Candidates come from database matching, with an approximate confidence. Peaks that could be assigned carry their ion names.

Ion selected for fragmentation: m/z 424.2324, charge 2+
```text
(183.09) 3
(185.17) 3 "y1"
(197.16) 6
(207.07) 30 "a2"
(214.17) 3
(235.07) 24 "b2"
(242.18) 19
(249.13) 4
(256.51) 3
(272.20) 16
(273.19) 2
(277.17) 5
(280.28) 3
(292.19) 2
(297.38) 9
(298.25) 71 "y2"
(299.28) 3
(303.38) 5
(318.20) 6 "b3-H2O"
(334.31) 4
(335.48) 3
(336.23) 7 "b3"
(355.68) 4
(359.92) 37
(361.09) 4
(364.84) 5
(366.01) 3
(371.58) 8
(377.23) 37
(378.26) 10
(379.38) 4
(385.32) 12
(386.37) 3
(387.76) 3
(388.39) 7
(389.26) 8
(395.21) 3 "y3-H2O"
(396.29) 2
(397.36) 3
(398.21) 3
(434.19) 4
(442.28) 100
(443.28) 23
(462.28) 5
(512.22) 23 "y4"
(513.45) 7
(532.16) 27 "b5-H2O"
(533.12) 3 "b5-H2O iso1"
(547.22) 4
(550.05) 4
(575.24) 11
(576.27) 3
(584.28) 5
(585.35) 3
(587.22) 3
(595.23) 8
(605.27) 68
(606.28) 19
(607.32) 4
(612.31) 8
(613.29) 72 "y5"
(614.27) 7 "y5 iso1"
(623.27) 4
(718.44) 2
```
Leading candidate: SFTVDIR[Label:13C(6)15N(4)]
Probability correct: 0.95
Other candidates: none
Modified residues: a heavy SILAC label on R7
Molecular formula: C31[13C]6H60N6[15N]4O12
Error: +3.3 ppm
Intensity explained: 34%
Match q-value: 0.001
Source protein: Vigilin (HDLBP, Q00341)
Precursor neutral mass: 846.450 Da

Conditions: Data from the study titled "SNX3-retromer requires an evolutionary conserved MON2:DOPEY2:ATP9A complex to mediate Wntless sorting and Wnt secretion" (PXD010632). Biological source: Homo sapiens. Sample conditions: strain: RPE-1; material: cell lysate; extract: GFP nanotrap immunoprecipitation; silac channels: GFP (light), GFP-SNX3 (medium), GFP-SNX12 (heavy). The proteins were cleaved with trypsin. Spectra from LTQ Orbitrap Velos, fragmentation method CID. Low-resolution MS/MS; allow 0.5 m/z on fragment masses.